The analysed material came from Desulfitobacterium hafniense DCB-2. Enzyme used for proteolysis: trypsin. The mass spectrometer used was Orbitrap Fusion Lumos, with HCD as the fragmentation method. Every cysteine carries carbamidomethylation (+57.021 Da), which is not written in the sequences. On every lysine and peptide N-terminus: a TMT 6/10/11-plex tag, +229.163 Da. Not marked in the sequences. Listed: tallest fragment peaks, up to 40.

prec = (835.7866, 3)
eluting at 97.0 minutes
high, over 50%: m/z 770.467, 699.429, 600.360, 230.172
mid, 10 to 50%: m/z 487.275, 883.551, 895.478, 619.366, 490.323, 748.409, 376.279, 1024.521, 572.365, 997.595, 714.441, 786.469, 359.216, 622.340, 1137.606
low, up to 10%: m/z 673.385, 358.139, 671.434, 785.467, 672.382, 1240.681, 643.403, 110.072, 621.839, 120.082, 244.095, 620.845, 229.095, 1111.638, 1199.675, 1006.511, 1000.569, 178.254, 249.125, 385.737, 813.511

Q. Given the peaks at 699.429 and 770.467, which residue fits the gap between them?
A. Peak-to-peak difference 71.038; matches alanine (A), residue mass 71.037.

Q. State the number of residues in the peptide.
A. Peptide length = 17 residues.

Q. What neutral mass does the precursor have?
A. Multiplying (m/z − 1.00728) by 3 gives a neutral mass of 2504.338 Da.

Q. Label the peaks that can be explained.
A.
y1 +K 376.279
y2 +N 490.323
y3 +E 619.366
y4 +E 748.409
y5 +F 895.478
y6 +E 1024.521
y7 +L 1137.606
b1 +E 359.216
b2 +Q 487.275
b3 +L 600.360
b4 +V 699.429
b5 +A 770.467
b6 +L 883.551
b7 +N 997.595
b8 +N 1111.638
b9 +E 1240.681
y6-H2O 1006.511
a3 572.365
a4 671.434
internal NN 229.095
internal NE 244.095
internal NNE 358.139
imm(F) 120.082
intact tag 230.172

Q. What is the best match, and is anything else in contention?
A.
- EQLVALNNEQLEFEENK (0.99)

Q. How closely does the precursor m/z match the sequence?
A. Using the theoretical m/z of 835.7794, one obtains an error of +8.6 ppm.

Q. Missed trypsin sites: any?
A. There are none.